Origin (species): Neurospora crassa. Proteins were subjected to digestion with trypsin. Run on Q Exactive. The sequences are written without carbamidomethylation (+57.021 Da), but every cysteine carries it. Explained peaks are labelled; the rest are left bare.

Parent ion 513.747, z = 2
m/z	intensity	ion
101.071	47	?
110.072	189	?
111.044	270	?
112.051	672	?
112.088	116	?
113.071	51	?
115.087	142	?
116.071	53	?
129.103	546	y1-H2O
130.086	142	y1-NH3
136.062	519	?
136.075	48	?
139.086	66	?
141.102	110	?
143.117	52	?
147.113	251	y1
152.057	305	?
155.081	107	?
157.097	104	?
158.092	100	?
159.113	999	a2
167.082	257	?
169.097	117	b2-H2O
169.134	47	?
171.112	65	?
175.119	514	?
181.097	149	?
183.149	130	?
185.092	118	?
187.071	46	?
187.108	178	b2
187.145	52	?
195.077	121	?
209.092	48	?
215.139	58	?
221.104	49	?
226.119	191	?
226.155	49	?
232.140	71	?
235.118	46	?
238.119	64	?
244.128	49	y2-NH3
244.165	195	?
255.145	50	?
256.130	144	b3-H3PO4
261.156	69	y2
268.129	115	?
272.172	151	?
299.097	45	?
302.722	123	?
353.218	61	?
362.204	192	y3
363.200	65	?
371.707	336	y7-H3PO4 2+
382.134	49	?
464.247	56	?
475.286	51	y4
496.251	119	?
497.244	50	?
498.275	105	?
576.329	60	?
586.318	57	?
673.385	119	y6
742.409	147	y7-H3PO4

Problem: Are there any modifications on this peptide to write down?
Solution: Yes. On the peptide: phosphorylation on S3.

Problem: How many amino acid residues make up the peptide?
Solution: Length: 9 residues.

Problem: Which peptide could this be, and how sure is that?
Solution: SVS(+79.97)PTLTNK
Assignment confidence: 0.99
Competing matches: none close

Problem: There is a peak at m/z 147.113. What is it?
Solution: m/z 147.113 is y1: the last residue (K), charge 1+.

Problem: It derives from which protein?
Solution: Uncharacterized protein (NCU08452, Q7SC58), residues 1014 to 1022.